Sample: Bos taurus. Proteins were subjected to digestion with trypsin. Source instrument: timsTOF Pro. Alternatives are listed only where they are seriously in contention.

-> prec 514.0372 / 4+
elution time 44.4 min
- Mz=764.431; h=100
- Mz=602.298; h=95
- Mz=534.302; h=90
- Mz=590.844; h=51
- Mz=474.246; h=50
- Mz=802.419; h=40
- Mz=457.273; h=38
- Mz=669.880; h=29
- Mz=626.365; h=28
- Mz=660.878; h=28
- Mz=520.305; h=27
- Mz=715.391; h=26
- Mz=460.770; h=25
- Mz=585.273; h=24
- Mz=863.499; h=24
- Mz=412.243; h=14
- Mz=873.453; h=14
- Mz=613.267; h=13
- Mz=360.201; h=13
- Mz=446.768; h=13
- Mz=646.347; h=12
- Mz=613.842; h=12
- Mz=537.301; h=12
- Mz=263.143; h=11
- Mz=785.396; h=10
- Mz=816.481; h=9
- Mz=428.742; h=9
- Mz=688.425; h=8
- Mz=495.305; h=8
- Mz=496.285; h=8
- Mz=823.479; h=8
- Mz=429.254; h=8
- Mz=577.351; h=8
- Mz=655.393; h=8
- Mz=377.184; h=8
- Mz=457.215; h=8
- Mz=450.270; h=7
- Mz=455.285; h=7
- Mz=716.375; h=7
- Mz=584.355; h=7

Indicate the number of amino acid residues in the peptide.
It contains 18 residues.

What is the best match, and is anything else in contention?
#1 KARPQELPFLASIQNQGR, probability 0.99

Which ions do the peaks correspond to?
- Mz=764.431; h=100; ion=?
- Mz=602.298; h=95; ion=y(5)
- Mz=534.302; h=90; ion=b(9)++
- Mz=590.844; h=51; ion=b(10)++
- Mz=474.246; h=50; ion=y(4)
- Mz=802.419; h=40; ion=y(7)
- Mz=457.273; h=38; ion=?
- Mz=669.880; h=29; ion=b(12)++
- Mz=626.365; h=28; ion=b(11)++
- Mz=660.878; h=28; ion=b(12)-H2O++
- Mz=520.305; h=27; ion=?
- Mz=715.391; h=26; ion=y(6)
- Mz=460.770; h=25; ion=b(8)++
- Mz=585.273; h=24; ion=y(5)-NH3
- Mz=863.499; h=24; ion=?
- Mz=412.243; h=14; ion=b(7)++
- Mz=873.453; h=14; ion=y(8)
- Mz=613.267; h=13; ion=?
- Mz=360.201; h=13; ion=y(3)
- Mz=446.768; h=13; ion=?
- Mz=646.347; h=12; ion=?
- Mz=613.842; h=12; ion=?
- Mz=537.301; h=12; ion=?
- Mz=263.143; h=11; ion=?
- Mz=785.396; h=10; ion=y(7)-NH3
- Mz=816.481; h=9; ion=?
- Mz=428.742; h=9; ion=?
- Mz=688.425; h=8; ion=?
- Mz=495.305; h=8; ion=?
- Mz=496.285; h=8; ion=?
- Mz=823.479; h=8; ion=b(7)
- Mz=429.254; h=8; ion=?
- Mz=577.351; h=8; ion=?
- Mz=655.393; h=8; ion=?
- Mz=377.184; h=8; ion=?
- Mz=457.215; h=8; ion=y(4)-NH3
- Mz=450.270; h=7; ion=?
- Mz=455.285; h=7; ion=?
- Mz=716.375; h=7; ion=?
- Mz=584.355; h=7; ion=?

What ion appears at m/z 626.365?
What appears at m/z 626.365 is b(11)++, namely the first 11 residues (KARPQELPFLA), charge 2+.

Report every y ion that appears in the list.
y3, y4, y5, y6, y7 and y8.